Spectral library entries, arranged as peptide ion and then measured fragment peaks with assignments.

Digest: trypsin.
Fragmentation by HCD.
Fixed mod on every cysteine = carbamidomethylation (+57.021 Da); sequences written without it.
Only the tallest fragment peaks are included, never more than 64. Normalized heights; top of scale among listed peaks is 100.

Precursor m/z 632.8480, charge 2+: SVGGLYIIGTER
-----
(159.092,4.5)
(159.113,93.4) = a2
(175.119,21.4) = y1
(185.165,14.9)
(187.087,3.7)
(187.108,17.9) = b2
(199.180,15.3) = II-CO internal
(200.139,21.8)
(201.123,4.1)
(213.160,11.7)
(216.113,10.0)
(227.175,12.3) = II internal
(228.134,19.8) = GGL internal
(229.117,3.1)
(244.109,36.5)
(244.130,4.0) = b3
(255.170,3.5)
(272.171,3.8)
(277.154,3.5) = LY internal
(283.141,10.5) = b4-H2O
(297.156,7.6)
(299.172,4.0)
(301.151,9.1) = b4
(342.200,4.3)
(357.191,9.0)
(363.204,3.3)
(368.228,3.5)
(386.239,7.6) = a5
(391.198,8.6) = GGLY internal
(396.224,11.5) = b5-H2O
(405.209,3.6) = y3
(414.236,3.8) = b5
(445.204,3.1) = y4-NH3
(462.230,34.6) = y4
(549.279,22.4)
(559.291,4.4) = b6-H2O
(560.291,9.9)
(575.314,50.2) = y5
(610.369,21.2)
(678.320,3.5)
(679.335,8.2)
(681.405,10.8)
(685.296,9.3)
(688.399,53.6) = y6
(792.363,14.3)
(793.368,30.2)
(810.448,11.6)
(834.435,3.2) = y7-NH3
(835.428,3.6)
(851.461,79.0) = y7
(851.611,3.7)
(905.448,11.9)
(906.449,28.3)
(911.472,3.4)
(923.534,11.6)
(964.553,8.6) = y8
(965.555,9.6) = y8 isotope
(1019.548,14.0)
(1021.569,15.1) = y9
(1036.514,3.6)
(1037.516,4.1)
(1052.582,16.0)
(1078.588,100.0) = y10
(1185.488,3.0)
-----
Est. probability: 99%

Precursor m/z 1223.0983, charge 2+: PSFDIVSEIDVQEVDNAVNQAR
-----
(167.081,4.0) = b2-H2O
(175.119,4.4) = y1
(185.092,6.4) = b2
(187.107,3.6) = VS internal
(217.133,3.0)
(229.118,3.3) = DI internal
(235.108,3.3) = SF internal
(246.156,6.2) = y2
(290.192,3.4)
(314.151,4.3) = b3-H2O
(318.294,3.9)
(332.160,4.8) = b3
(350.137,7.0) = SFD internal
(374.217,3.9) = y3
(392.720,3.9)
(429.182,5.3) = b4-H2O
(447.187,100.0) = b4
(488.259,19.2) = y4
(500.371,3.4)
(532.277,22.3) = a5
(542.259,8.2) = b5-H2O
(544.271,4.0)
(560.273,49.4) = b5
(587.332,7.5) = y5
(614.348,3.8)
(631.349,8.2) = a6
(645.251,8.2)
(658.363,6.8) = y6
(659.338,26.6) = b6
(669.347,4.3)
(681.207,4.1)
(746.376,6.9) = b7
(772.406,46.8) = y7
(857.424,6.9)
(865.444,5.1)
(875.414,13.7) = b8
(887.428,25.6) = y8
(986.512,21.8) = y9
(988.491,12.9) = b9
(1103.530,7.1) = b10
(1104.512,5.3)
(1105.540,4.5)
(1115.546,30.5) = y10
(1132.638,5.6)
(1226.582,18.6) = y11-NH3
(1243.602,30.1) = y11
(1284.667,5.5)
(1311.064,5.0)
(1342.678,28.5) = y12
(1417.672,6.7)
(1421.697,6.5)
(1429.824,15.0)
(1457.704,50.6) = y13
(1458.706,53.6) = y13 isotope
(1570.782,27.0) = y14
(1699.829,15.6) = y15
(1700.828,18.5) = y15 isotope
(1768.863,5.3) = y16-H2O
(1769.826,7.2) = b16-H2O
(1786.853,63.2) = y16
(1885.954,31.1) = y17
(1886.930,43.9)
(1999.983,5.4)
-----
Est. probability: 99%

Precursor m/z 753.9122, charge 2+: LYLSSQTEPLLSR
-----
(143.118,3.6)
(171.113,2.8)
(173.128,2.3) = LS-CO internal
(175.119,7.6) = y1
(184.071,1.8)
(185.165,2.9)
(186.087,1.9)
(187.144,2.3)
(197.129,2.6)
(199.180,3.0) = LL-CO internal
(201.123,12.0) = LS internal
(211.144,2.8) = PL internal
(216.098,3.3) = SQ internal
(227.175,4.6) = LL internal
(230.075,1.5)
(249.160,100.0) = a2
(262.087,1.6)
(262.151,12.4) = y2
(264.100,1.5)
(270.145,2.7)
(277.155,84.9) = b2
(278.182,1.6)
(285.155,2.2)
(306.160,1.8)
(356.217,2.7)
(364.187,2.6) = YLS internal
(372.230,2.0) = b3-H2O
(375.237,4.0) = y3
(390.241,10.3) = b3
(432.247,2.1)
(470.335,2.4)
(478.268,2.5)
(507.268,2.8) = y9-NH3++
(568.346,3.0) = y5-NH3
(585.372,70.8) = y5
(625.634,2.5)
(714.415,18.8) = y6
(815.462,55.3) = y7
(818.322,2.4)
(863.401,3.9)
(926.505,7.7)
(927.488,2.9)
(943.520,27.0) = y8
(950.439,4.3)
(1013.538,3.1)
(1030.550,47.4) = y9
(1036.599,2.6)
(1037.464,4.1)
(1082.549,3.5)
(1099.568,9.9) = y10-H2O
(1100.585,3.7)
(1117.582,96.1) = y10
(1151.511,4.1)
(1212.659,7.3) = y11-H2O
(1222.561,4.5)
(1230.667,41.3) = y11
(1336.602,4.0)
-----
Est. probability: 99%